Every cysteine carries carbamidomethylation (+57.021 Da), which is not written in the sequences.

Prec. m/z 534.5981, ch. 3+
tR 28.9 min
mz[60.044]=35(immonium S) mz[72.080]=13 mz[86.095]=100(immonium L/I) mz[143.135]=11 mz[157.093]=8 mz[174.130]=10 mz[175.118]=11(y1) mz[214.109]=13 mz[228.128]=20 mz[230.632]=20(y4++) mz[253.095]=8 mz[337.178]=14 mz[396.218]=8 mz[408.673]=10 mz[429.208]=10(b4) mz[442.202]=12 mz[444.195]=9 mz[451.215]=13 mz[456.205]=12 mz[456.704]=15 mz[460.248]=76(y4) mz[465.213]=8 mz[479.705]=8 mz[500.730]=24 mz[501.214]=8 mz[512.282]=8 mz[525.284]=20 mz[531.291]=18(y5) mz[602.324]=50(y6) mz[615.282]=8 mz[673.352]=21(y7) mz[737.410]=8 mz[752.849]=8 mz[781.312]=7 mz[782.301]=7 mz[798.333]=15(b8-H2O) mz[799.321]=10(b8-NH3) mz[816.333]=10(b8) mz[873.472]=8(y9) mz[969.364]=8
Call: INNSDNASIAAAPSTR (99%)
Molecular formula: C64H108N22O26 | Calculated monoisotopic mass: 1600.7805 Da | Precursor mass error: -5.0 ppm | Explained intensity: 56% | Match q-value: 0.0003

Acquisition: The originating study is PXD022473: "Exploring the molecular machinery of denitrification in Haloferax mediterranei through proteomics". Sample species: Haloferax mediterranei ATCC 33500. The study characterises the membrane proteome of the haloarchaeon Haloferax mediterranei grown anaerobically with nitrate (denitrifying conditions). Membranes were solubilised with Triton X-100 into micelles, which were enriched for denitrification enzymes by two anion-exchange chromatography steps, and the crude extract and eluates were analysed by LC-MS/MS. The sample: strain: R-4 (ATCC 33500); material: membrane fraction (detergent micelles); genotype: wild type; treatment: anaerobic with 50 mM nitrate (denitrifying); time: 6 days anaerobic incubation; medium: 20% salt water with 0.5% yeast extract; extract: Triton X-100 solubilised membrane proteins; method: reversed-phase peptide LC, positive ESI QTOF, Auto MS/MS. The sample was digested using trypsin. The technique used to fragment the peptides was CID.